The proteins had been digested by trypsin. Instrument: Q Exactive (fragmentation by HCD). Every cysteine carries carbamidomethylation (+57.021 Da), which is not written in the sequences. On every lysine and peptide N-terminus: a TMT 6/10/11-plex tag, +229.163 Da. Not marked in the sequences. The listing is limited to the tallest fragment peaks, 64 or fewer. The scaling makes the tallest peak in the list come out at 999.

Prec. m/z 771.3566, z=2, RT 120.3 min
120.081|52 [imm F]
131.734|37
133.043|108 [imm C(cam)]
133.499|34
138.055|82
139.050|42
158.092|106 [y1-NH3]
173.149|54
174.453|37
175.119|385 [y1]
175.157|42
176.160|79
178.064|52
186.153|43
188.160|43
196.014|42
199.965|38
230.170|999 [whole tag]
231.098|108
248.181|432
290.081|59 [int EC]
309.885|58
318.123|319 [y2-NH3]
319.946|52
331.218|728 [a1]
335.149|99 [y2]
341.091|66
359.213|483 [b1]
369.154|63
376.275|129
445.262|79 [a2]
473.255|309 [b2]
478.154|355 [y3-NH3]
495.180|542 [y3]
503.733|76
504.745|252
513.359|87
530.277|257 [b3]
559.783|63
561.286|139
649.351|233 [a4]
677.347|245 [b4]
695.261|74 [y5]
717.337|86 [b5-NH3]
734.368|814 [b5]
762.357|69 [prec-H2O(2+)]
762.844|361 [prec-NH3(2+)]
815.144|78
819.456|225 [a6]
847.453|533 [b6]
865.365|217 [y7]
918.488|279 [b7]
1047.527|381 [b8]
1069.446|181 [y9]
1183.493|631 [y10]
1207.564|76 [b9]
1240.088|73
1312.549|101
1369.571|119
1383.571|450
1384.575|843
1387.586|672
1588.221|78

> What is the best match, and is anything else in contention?
- ENGFGLAECCR (99%)

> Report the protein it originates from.
E3 ubiquitin-protein ligase HUWE1 (HUWE1, Q7Z6Z7), residues 174 to 184.

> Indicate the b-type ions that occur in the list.
b1, b2, b3, b4, b5, b6, b7, b8 and b9.